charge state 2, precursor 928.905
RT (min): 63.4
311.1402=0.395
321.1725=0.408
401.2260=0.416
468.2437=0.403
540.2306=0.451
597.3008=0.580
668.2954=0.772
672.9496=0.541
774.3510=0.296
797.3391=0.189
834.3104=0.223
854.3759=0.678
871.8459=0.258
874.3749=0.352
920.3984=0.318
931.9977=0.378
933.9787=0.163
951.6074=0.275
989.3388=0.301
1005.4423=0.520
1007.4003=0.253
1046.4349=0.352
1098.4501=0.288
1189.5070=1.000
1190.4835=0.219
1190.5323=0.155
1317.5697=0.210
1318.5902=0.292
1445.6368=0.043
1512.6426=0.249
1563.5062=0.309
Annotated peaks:
ion	m/z
y3 +SSK	321.1725
y4 +F	468.2437
y9	1189.5070
y10 +Q	1317.5697
y11 +Q	1445.6368
b2 +FY	311.1402
b5 +TQQ	668.2954
b6 +W	854.3759
b8 +ED	1098.4501
prec-17^2+	920.3984
Assignment: FYTQQWEDYQFSSK, probability 99%
Elemental formula: C87H113N19O27
Calculated mass: 1855.8053 Da
Backbone bonds with an ion: 8 of 13
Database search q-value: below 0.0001
From protein: Cullin-1 (LOC112446327, A0AAA9TP30)
Protein positions: 110-123
Taxon: Bos taurus
Order not shown by the fragments: F1-Y2, E7-D8, Y9-Q10, S12-K14

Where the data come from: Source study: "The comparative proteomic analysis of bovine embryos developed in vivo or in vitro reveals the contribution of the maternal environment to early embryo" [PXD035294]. The sample material stems from Bos taurus. Experimental condition: material: pool of 4 embryos; time: 8-12 cell stage. The protein sample was treated with trypsin for digestion. Acquired on timsTOF.